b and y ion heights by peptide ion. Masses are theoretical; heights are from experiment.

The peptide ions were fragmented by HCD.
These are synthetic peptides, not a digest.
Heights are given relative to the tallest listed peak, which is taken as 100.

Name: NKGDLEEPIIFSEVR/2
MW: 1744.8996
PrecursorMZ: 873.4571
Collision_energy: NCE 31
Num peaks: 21
175.119 17 y1
243.145 15 b2
274.187 8 y2
300.167 7 b3
415.194 17 b4
490.262 10 y4
528.278 12 b5
637.330 21 y5
657.320 12 b6
750.414 13 y6
786.363 19 b7
816.436 17 y14^2
863.499 4 y7
960.551 100 y8
1089.594 38 y9
1109.584 5 b10
1218.636 33 y10
1331.721 25 y11
1446.747 15 y12
1472.727 3 b13
1503.769 50 y13

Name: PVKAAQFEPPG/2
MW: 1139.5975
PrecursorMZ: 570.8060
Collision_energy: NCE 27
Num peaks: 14
173.092 16 y2
197.128 3 b2
270.145 100 y3
325.223 3 b3
396.261 2 b4
436.237 3 b8^2
467.298 2 b5
484.764 12 b9^2
533.290 1 b10^2
595.356 4 b6
742.425 4 b7
871.467 39 b8
944.484 2 y9
968.520 3 b9

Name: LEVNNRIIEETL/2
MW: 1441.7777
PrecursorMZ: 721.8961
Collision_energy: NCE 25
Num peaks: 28
132.102 13 y1
233.150 64 y2
243.134 49 b2
342.202 7 b3
362.192 12 y3
363.698 2 b6^2
420.240 5 b7^2
456.245 2 b4
476.782 7 b8^2
491.235 17 y4
541.304 24 b9^2
570.288 1 b5
600.833 2 y10^2
604.319 6 y5
605.825 64 b10^2
656.349 60 b11^2
665.354 2 y11^2
726.389 12 b6
839.473 33 b7
873.504 2 y7
952.557 100 b8
987.547 6 y8
1081.600 55 b9
1101.590 18 y9
1200.658 25 y10
1210.643 67 b10
1311.690 10 b11
1329.701 3 y11

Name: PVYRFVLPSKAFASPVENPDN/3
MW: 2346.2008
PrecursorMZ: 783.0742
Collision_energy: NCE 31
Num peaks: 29
133.061 23 y1
197.128 9 b2
248.088 10 y2
345.140 100 y3
381.719 2 b6^2
438.261 1 b7^2
459.183 13 y4
486.787 2 b8^2
516.293 1 b4
588.226 2 y5
594.350 1 b10^2
629.869 3 b11^2
738.922 5 b13^2
762.430 15 b6
782.438 14 b14^2
784.347 3 y7
830.964 5 b15^2
875.514 58 b7
880.498 12 b16^2
945.020 15 b17^2
972.567 2 b8
1002.041 32 b18^2
1059.599 4 b9
1108.081 4 b20^2
1187.693 4 b10
1258.731 4 b11
1405.799 2 b12
1476.836 3 b13
1563.868 4 b14

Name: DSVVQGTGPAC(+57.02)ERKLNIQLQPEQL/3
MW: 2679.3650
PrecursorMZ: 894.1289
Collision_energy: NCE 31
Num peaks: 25
132.102 5 y1
203.066 17 b2
260.160 37 y2
302.135 64 b3
389.203 5 y3
401.203 34 b4
486.256 100 y4
529.262 4 b5
586.283 5 b6
614.314 7 y5
687.331 5 b7
744.352 3 b8
855.457 4 y7
856.923 4 b16^2
884.972 5 y14^2
913.465 3 b17^2
969.017 5 y16^2
997.528 13 y17^2
1034.036 4 b19^2
1048.052 4 y18^2
1076.563 26 y19^2
1098.066 20 b20^2
1140.592 17 y20^2
1190.126 11 y21^2
1211.113 7 b22^2

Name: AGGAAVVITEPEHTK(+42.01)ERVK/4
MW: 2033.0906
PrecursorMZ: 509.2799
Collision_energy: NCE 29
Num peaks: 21
129.066 5 b2
147.113 5 y1
186.087 5 b3
257.124 12 b4
328.162 21 b5
389.216 3 y9^3
402.282 1 y3
427.230 35 b6
470.272 9 y7^2
526.298 19 b7
534.793 3 y8^2
583.320 89 y9^2
647.841 17 y10^2
698.365 100 y11^2
754.907 53 y12^2
802.478 5 y6
804.441 18 y13^2
853.975 2 y14^2
939.537 3 y7
1068.580 1 y8
1165.632 6 y9

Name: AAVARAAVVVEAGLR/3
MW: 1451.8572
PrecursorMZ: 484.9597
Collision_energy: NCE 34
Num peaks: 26
143.081 12 b2
175.119 31 y1
242.150 6 b3
270.666 2 b6^2
288.203 4 y2
306.185 7 b7^2
322.690 3 y6^2
345.224 30 y3
355.719 7 b8^2
405.253 2 b9^2
416.262 74 y4
469.288 10 b5
540.325 7 b6
545.304 100 y5
570.846 1 y11^2
606.365 19 y12^2
611.362 37 b7
644.373 75 y6
655.899 51 y13^2
691.417 11 y14^2
710.431 83 b8
743.441 20 y7
809.499 53 b9
842.509 2 y8
908.568 7 b10
984.584 1 y10

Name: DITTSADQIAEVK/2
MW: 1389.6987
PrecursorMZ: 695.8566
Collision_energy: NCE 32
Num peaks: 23
147.113 24 y1
229.118 82 b2
246.181 30 y2
330.166 27 b3
375.224 17 y3
431.214 2 b4
446.261 41 y4
480.753 3 y9^2
518.246 1 b5
531.277 3 y10^2
559.345 17 y5
581.801 2 y11^2
589.283 2 b6
687.404 18 y6
704.310 2 b7
802.430 40 y7
832.368 2 b8
873.468 47 y8
945.452 4 b9
960.500 100 y9
1016.490 3 b10
1061.547 64 y10
1162.595 63 y11

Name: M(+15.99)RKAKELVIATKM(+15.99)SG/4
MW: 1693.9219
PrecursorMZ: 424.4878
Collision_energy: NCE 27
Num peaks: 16
163.071 2 y2
270.128 2 y5^2
305.647 3 y6^2
310.107 7 y3
316.189 5 b5^2
324.860 4 b8^3
362.189 2 y7^2
380.710 2 b6^2
437.252 14 b7^2
438.202 9 y4
486.787 100 b8^2
539.249 18 y5
543.329 16 b9^2
578.847 3 b10^2
610.286 23 y6
723.371 3 y7

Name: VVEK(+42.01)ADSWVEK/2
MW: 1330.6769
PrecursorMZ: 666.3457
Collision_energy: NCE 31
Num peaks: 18
147.113 25 y1
199.144 56 b2
276.155 29 y2
328.187 10 b3
375.224 29 y3
498.292 4 b4
502.756 9 y8^2
561.303 13 y4
567.277 8 y9^2
569.329 2 b5
616.812 11 y10^2
648.335 43 y5
684.356 3 b6
763.362 53 y6
834.399 100 y7
1004.505 50 y8
1133.547 94 y9
1232.616 10 y10

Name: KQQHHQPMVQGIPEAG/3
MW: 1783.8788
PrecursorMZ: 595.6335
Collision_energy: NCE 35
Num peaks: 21
147.076 37 y2
257.161 3 b2
276.119 7 y3
373.172 96 y4
385.219 7 b3
394.202 19 b6^2
442.728 12 b7^2
508.248 43 b8^2
522.278 7 b4
543.277 3 y6
557.782 30 b9^2
621.812 21 b10^2
650.322 100 b11^2
659.337 10 b5
706.864 43 b12^2
755.391 1 b13^2
787.396 24 b6
819.912 3 b14^2
1015.489 4 b8
1114.557 6 b9
1299.637 3 b11